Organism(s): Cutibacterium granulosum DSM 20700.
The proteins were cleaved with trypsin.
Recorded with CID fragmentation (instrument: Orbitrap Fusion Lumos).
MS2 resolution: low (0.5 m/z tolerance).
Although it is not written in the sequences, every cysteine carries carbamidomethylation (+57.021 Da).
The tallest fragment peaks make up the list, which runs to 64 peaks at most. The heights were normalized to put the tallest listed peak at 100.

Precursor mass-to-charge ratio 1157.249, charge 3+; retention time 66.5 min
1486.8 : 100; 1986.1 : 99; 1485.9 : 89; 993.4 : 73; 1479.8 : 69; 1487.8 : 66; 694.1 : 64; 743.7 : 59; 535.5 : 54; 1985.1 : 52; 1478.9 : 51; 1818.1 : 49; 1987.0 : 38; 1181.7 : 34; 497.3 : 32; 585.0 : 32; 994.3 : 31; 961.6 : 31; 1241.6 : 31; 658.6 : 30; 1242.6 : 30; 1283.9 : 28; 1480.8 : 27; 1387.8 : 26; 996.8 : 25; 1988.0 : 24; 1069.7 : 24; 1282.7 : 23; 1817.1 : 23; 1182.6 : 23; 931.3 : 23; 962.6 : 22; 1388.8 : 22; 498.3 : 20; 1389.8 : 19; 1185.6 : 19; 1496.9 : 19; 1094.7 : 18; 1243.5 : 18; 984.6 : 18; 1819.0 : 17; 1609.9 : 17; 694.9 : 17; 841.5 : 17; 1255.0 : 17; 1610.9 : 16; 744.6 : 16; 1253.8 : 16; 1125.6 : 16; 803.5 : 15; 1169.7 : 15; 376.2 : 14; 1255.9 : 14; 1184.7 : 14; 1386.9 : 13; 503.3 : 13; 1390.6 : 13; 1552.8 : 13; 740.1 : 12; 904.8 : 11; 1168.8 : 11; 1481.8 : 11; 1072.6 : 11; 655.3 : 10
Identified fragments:
  1486.8 b13+ 13C
  1485.9 b13+
  993.4 y18++
  694.1 b12++
  743.7 b13++
  535.5 b9++
  1985.1 y18+
  1478.9 y14+
  1181.7 y11+
  585.0 b10++
  961.6 y9+
  658.6 b11++
  1283.9 b23++
  996.8 b17++
  1069.7 b9+
  1282.7 y12+
  1182.6 y11+ 13C
  931.3 b16++
  962.6 y9+ 13C
  1094.7 b19++
  1609.9 y15+
  841.5 b7+
  1255.0 b22++
  1610.9 y15+ 13C
  803.5 y7+
  1386.9 b12+
  503.3 y4+
  740.1 y14++
  1168.8 b10+
  1072.6 y29+++
  655.3 b5+
Candidate: RVVHYADLDVFAVPYDMPVTGYGTSNVNTLR
Posterior probability: 0.99
Lower-ranked matches: n/a
Calculated monoisotopic mass: 3468.7136 Da
Explained intensity: 54%
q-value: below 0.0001
Order not fixed by the main ion series: R1-V2, V3-Y5, A6-D7, L8-D9, P14-D16, P18-V19, G21-Y22, S25-V27, N28-R31